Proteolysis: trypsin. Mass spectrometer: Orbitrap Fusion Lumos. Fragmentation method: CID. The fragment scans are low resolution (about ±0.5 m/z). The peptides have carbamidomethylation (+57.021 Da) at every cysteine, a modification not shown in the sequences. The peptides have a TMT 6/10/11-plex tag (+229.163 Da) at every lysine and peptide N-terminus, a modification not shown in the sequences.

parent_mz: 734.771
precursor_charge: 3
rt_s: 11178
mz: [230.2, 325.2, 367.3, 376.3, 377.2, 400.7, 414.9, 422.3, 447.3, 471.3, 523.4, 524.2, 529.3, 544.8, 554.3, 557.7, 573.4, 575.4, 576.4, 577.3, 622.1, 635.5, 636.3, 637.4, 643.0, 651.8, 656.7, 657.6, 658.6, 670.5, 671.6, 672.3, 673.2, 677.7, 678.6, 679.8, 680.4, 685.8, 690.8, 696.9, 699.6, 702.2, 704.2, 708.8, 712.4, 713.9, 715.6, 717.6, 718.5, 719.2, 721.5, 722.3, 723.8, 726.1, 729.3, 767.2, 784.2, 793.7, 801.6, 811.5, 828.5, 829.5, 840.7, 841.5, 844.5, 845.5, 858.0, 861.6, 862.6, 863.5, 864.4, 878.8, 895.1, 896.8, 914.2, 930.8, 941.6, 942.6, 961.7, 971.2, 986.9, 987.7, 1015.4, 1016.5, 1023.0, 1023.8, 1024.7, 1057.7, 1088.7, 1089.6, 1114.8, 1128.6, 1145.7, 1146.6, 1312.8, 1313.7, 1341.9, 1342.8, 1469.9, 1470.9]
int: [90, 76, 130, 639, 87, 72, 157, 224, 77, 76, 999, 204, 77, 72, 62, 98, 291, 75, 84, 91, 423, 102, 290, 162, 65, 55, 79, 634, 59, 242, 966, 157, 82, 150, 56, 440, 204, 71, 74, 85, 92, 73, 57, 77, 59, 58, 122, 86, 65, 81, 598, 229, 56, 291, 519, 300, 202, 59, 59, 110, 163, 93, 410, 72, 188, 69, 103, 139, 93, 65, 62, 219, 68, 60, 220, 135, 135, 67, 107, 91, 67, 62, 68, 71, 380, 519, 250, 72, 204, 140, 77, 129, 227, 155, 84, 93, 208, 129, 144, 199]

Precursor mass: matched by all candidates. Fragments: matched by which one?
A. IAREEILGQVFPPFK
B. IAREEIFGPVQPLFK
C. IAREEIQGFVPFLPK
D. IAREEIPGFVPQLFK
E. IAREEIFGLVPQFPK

Answer: B
A count of matched b and y ions gives 13 for A, 27 for B, 12 for C, 18 for D and 19 for E.

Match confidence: secure, 99%
Fragment ions: 367.3 is y4²⁺ | 376.3 is y1 | 377.2 is y1 13C | 414.9 is b5²⁺ | 471.3 is b6²⁺ | 523.4 is y2 | 524.2 is y2 13C | 529.3 is y7²⁺ | 544.8 is b7²⁺ | 573.4 is b8²⁺ | 622.1 is b9²⁺ | 636.3 is y3 | 671.6 is b10²⁺ | 715.6 is y4-H2O | 784.2 is b12²⁺ | 811.5 is b5-NH3 | 828.5 is b5 | 829.5 is b5 13C | 840.7 is b13²⁺ | 844.5 is y5-NH3 | 845.5 is y5-NH3 13C | 861.6 is y5 | 862.6 is y5 13C | 895.1 is y13²⁺ | 914.2 is b14²⁺ | 930.8 is y14²⁺ | 941.6 is b6 | 1057.7 is y7 | 1088.7 is b7 | 1089.6 is b7 13C | 1114.8 is y8 | 1145.7 is b8 | 1146.6 is b8 13C | 1341.9 is b10 | 1342.8 is b10 13C | 1469.9 is b11